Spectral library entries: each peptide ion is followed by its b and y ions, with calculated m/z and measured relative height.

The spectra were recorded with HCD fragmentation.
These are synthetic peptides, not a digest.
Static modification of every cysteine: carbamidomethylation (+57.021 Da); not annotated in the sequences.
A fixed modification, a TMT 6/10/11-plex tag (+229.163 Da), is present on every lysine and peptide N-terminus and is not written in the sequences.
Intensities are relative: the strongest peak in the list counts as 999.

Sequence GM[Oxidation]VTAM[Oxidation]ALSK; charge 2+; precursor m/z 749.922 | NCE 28
[287.192, 285] b1; [376.276, 999] y1
[434.227, 571] b2; [463.308, 999] y2
[533.295, 571] b3; [576.392, 428] y3
[634.343, 428] b4; [647.429, 571] y4
[705.380, 428] b5; [794.464, 285] y5
[852.416, 143] b6; [865.501, 285] y6
[966.549, 428] y7; [1036.537, 143] b8

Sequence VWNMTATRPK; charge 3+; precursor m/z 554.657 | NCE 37
[237.168, 140] y2^2+; [329.239, 350] b1
[376.276, 509] y1; [401.261, 30] y5^2+
[451.785, 40] y6^2+; [473.328, 999] y2
[515.318, 120] b2; [517.305, 80] y7^2+
[574.326, 120] y8^2+; [595.321, 170] b8^2+
[629.361, 450] b3; [667.366, 539] y9^2+
[760.401, 230] b4; [801.514, 50] y5
[861.449, 160] b5; [902.562, 120] y6
[1033.603, 90] y7; [1147.646, 130] y8
[1333.725, 60] y9

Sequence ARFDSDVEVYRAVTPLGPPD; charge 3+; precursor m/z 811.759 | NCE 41
[229.158, 20] b2^2+; [231.098, 999] y2
[301.207, 50] b1; [328.150, 669] y3
[360.206, 240] b4^2+; [385.172, 60] y4
[457.308, 50] b2; [461.235, 340] b6^2+
[510.769, 50] b7^2+; [575.291, 230] b8^2+
[595.309, 30] y6; [624.825, 150] b9^2+
[706.356, 80] b10^2+; [719.404, 210] b4
[784.407, 170] b11^2+; [806.436, 60] b5
[819.925, 80] b12^2+; [869.460, 60] b13^2+
[919.984, 60] b14^2+; [921.463, 250] b6
[968.510, 30] b15^2+; [1020.531, 20] b7
[1025.052, 60] b16^2+; [1053.563, 170] b17^2+
[1149.574, 100] b8; [1248.642, 50] b9
[1411.706, 20] b10

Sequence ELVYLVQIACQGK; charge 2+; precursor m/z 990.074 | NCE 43
[359.213, 999] b1; [376.276, 150] y1
[433.297, 280] y2; [472.297, 919] b2
[561.356, 130] y3; [571.365, 769] b3
[721.386, 150] y4; [734.429, 529] b4
[792.424, 170] y5; [847.513, 260] b5
[905.508, 70] y6; [946.581, 110] b6
[1033.566, 50] y7; [1074.640, 60] b7
[1132.635, 30] y8; [1245.719, 20] y9

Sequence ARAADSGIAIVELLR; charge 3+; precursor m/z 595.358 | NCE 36
[175.119, 539] y1; [229.158, 50] b2^2+
[264.676, 30] b3^2+; [288.203, 50] y2
[300.195, 40] b4^2+; [301.207, 20] b1
[357.708, 999] b5^2+; [401.224, 60] b6^2+
[401.287, 190] y3; [429.735, 240] b7^2+
[486.277, 300] b8^2+; [521.796, 689] b9^2+
[530.330, 290] y4; [578.338, 549] b10^2+
[627.872, 220] b11^2+; [628.864, 20] y12^2+
[629.398, 460] y5; [692.393, 390] b12^2+
[714.410, 60] b5; [742.482, 270] y6
[748.935, 70] b13^2+; [805.477, 30] b14^2+
[813.519, 390] y7; [858.463, 130] b7
[926.603, 30] y8; [971.547, 60] b8
[983.625, 40] y9; [1042.584, 100] b9
[1070.657, 230] y10; [1155.668, 40] b10

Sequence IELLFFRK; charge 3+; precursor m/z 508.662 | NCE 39
[266.692, 40] y2^2+; [340.226, 120] y3^2+
[343.254, 240] b1; [376.276, 709] y1
[413.760, 80] y4^2+; [470.303, 60] y5^2+
[472.297, 699] b2; [526.845, 509] y6^2+
[532.377, 30] y2; [574.855, 160] b7^2+
[585.381, 999] b3; [591.366, 390] y7^2+
[679.445, 20] y3; [698.465, 779] b4
[826.514, 60] y4; [845.533, 220] b5
[939.598, 40] y5; [992.602, 50] b6
[1181.724, 20] y7

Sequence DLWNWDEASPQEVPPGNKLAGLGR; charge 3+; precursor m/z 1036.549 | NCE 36
[175.119, 50] y1; [232.140, 20] y2
[345.197, 150] b1; [402.246, 40] y4
[458.281, 160] b2; [473.283, 40] y5
[557.848, 30] y9^2+; [586.367, 30] y6
[606.375, 110] y10^2+; [644.361, 170] b3
[654.901, 879] y11^2+; [704.435, 100] y12^2+
[758.403, 310] b4; [768.957, 20] y13^2+
[881.512, 160] y15^2+; [925.028, 30] y16^2+
[944.483, 150] b5; [960.547, 40] y17^2+
[1025.068, 30] y18^2+; [1057.668, 10] y8
[1059.510, 290] b6; [1082.582, 20] y19^2+
[1114.689, 70] y9; [1188.552, 220] b7
[1211.742, 210] y10; [1232.643, 30] y21^2+
[1259.589, 250] b8; [1261.639, 10] b18^2+
[1308.795, 999] y11; [1325.682, 10] y22^2+
[1346.621, 380] b9; [1382.224, 20] y23^2+
[1407.863, 70] y12; [1536.906, 40] y13
[1664.964, 10] y14; [1700.775, 30] b12
[1762.017, 30] y15; [1799.844, 20] b13

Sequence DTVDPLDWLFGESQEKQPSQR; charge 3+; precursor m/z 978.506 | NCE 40
[175.119, 210] y1; [303.178, 40] y2
[308.164, 10] y5^2+; [345.197, 430] b1
[390.210, 30] y3; [446.245, 340] b2
[486.793, 70] y6^2+; [487.262, 270] y4
[545.313, 190] b3; [551.314, 10] y7^2+
[615.321, 60] y5; [658.860, 50] y9^2+
[660.340, 999] b4; [751.892, 30] y11^2+
[757.393, 40] b5; [825.426, 40] y12^2+
[870.477, 40] b6; [881.968, 20] y13^2+
[972.579, 40] y6; [975.008, 50] y14^2+
[985.504, 320] b7; [1101.621, 20] y7
[1137.589, 70] y17^2+; [1171.583, 30] b8
[1229.680, 10] y8; [1284.667, 10] b9
[1316.712, 40] y9; [1502.776, 30] y11
[1649.844, 30] y12